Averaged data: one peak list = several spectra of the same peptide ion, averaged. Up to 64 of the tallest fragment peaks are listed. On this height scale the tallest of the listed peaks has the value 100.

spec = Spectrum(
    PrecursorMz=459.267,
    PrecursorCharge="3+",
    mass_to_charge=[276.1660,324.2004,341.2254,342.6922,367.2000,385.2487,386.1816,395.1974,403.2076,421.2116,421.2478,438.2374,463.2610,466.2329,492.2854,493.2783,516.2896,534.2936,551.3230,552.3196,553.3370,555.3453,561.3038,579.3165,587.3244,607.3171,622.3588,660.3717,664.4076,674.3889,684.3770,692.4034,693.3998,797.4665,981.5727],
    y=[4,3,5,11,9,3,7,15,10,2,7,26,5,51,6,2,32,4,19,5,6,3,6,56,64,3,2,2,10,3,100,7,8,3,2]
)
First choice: SGLHALLPAIRPM
Conf.: firm
Other contenders: n/a
Share of listed intensity explained: 88%
Peak assignments: 403.2076 y3; 516.2896 y4; 587.3244 y5; 684.3770 y6; 342.6922 y6++; 797.4665 y7; 981.5727 y9; 395.1974 b4; 466.2329 b5; 579.3165 b6; 692.4034 b7; 386.1816 y3-NH3; 561.3038 b6-H2O; 674.3889 b7-H2O; 367.2000 a4; 438.2374 a5; 551.3230 a6; 664.4076 a7; 341.2254 AIR internal; 552.3196 a6 isotope

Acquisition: Sample organism: Zea mays. Fragmentation | CID.